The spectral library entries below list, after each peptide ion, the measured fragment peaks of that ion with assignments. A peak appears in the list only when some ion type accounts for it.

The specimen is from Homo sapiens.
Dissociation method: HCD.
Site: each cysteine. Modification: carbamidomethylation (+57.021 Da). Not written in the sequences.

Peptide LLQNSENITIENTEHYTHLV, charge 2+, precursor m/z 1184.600
<pre>
101.071|0.62 (immonium Q),
110.072|0.22 (immonium H),
199.180|0.64 (a2),
202.083|0.17 (int. NS),
226.083|0.41 (int. EN-H2O),
227.175|0.39 (b2),
228.135|0.16 (int. NI),
239.114|0.26 (int. TH),
242.150|0.31 (int. LQ),
243.109|0.57 (int. QN),
244.095|0.17 (int. EN),
251.150|0.35 (int. HL),
313.116|0.24 (int. NSE-H2O),
330.140|0.21 (int. QNS),
331.126|0.26 (int. NSE),
352.197|0.25 (int. THL),
355.234|0.43 (b3),
356.194|0.20 (int. LQN),
368.229|0.45 (y3),
402.177|0.18 (int. HYT),
445.171|0.24 (int. NSEN),
459.185|0.17 (int. QNSE),
469.275|0.58 (b4),
685.350|0.24 (b6),
769.398|0.67 (y6),
782.370|0.37 (b7-NH3),
799.396|0.22 (b7),
912.488|0.28 (b8),
999.484|0.31 (y8),
1113.536|0.36 (y9),
1224.554|0.23 (y10-H2O),
1242.571|0.63 (y10),
1355.659|0.29 (y11),
1356.664|0.31 (y11 isotope),
1456.711|1.00 (y12)
</pre>
Est. probability: 0.99

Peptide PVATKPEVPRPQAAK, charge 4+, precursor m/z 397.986
<pre>
129.102|1.00 (y1-H2O),
130.086|0.20 (y1-NH3),
143.118|0.08 (int. VA-CO),
147.113|0.28 (y1),
169.134|0.54 (a2),
171.113|0.07 (int. VA),
173.092|0.06 (int. AT),
197.129|0.19 (b2),
199.107|0.05 (int. PE-CO),
201.123|0.07 (y2-NH3),
212.140|0.05 (int. TK-H2O),
218.151|0.05 (y2),
227.102|0.13 (int. PE),
230.150|0.14 (int. TK),
249.160|0.09 (b5++),
268.165|0.08 (b3),
326.170|0.06 (int. PEV),
364.877|0.18 (y10+++),
369.216|0.05 (b4),
384.231|0.14 (y7++),
407.575|0.05 (y11+++),
433.765|0.12 (y8++),
441.258|0.05 (y12+++),
464.937|0.40 (y13+++),
497.960|0.23 (y14+++),
498.292|0.27 (y14+++ isotope),
546.812|0.76 (y10++),
610.860|0.13 (y11++),
661.383|0.06 (y12++),
767.451|0.14 (y7),
1092.618|0.08 (y10)
</pre>
Est. probability: 0.99

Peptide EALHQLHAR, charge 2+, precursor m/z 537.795
<pre>
110.072|0.30 (immonium H),
173.094|0.05 (a2),
175.120|0.29 (y1),
183.078|0.04 (b2-H2O),
201.088|0.22 (b2),
246.157|0.06 (y2),
251.151|0.07 (int. LH),
266.127|0.07 (int. HQ),
381.214|0.82 (y6++),
383.217|0.29 (y3),
423.240|0.11 (a4),
429.241|0.05 (y7-NH3++),
433.220|0.07 (b4-H2O),
437.755|0.28 (y7++),
451.236|0.07 (b4),
473.276|0.19 (y8++),
496.302|0.48 (y4),
528.793|1.00 (prec-H2O++),
561.281|0.07 (b5-H2O),
579.290|0.07 (b5),
607.338|0.06 (y5-NH3),
624.362|0.75 (y5),
744.397|0.04 (y6-NH3),
761.421|0.50 (y6),
874.501|0.05 (y7)
</pre>
Est. probability: 0.99